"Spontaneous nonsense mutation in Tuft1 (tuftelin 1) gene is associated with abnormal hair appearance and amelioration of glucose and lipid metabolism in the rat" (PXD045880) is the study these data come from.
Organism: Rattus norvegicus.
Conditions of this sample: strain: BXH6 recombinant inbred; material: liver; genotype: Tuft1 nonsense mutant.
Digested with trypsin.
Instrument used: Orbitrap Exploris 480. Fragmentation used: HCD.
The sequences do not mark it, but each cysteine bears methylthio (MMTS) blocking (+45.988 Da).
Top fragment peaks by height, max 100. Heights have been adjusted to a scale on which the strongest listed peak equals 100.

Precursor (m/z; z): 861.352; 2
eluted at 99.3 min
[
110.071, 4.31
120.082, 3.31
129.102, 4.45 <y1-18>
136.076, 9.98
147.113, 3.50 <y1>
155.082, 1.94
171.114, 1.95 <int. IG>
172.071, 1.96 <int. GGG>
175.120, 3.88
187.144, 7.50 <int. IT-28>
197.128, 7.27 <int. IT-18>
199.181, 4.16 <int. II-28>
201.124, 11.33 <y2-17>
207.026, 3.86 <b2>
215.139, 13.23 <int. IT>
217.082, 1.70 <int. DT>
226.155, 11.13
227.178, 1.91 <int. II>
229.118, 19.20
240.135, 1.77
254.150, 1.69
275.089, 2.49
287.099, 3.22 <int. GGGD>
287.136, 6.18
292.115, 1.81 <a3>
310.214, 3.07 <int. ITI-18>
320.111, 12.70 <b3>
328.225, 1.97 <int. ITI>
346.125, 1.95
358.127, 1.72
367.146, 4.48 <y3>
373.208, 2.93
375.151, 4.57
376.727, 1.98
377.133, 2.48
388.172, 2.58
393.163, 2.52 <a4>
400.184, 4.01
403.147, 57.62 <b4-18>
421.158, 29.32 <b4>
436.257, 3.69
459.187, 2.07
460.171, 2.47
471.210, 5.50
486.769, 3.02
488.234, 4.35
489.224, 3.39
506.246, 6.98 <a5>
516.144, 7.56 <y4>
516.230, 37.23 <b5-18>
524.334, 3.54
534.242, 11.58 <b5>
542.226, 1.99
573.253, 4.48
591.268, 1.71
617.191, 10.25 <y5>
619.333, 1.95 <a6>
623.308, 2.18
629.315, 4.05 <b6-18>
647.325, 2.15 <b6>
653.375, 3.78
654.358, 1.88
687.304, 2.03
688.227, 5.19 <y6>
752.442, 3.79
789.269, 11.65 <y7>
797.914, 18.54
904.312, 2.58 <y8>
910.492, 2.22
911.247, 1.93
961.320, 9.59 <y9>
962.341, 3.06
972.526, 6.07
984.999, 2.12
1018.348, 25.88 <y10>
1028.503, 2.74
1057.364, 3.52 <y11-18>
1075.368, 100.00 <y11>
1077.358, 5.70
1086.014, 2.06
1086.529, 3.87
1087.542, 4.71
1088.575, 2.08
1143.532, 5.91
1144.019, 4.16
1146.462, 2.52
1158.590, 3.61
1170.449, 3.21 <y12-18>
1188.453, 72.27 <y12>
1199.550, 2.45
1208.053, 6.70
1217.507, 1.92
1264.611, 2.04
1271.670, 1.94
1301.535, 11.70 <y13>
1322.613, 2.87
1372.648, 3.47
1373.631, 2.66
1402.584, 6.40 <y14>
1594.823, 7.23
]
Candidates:
- GCITIIGGGDTATCCAK	99%
PTMs: only the fixed ones
Theoretical neutral mass: 1720.6785 Da
Intensity explained: 68%
Bonds covered: 14 of 16
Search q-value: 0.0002
Precursor neutral mass: 1720.689 Da
Order not fixed by the main ion series: G1-C2, C15-A16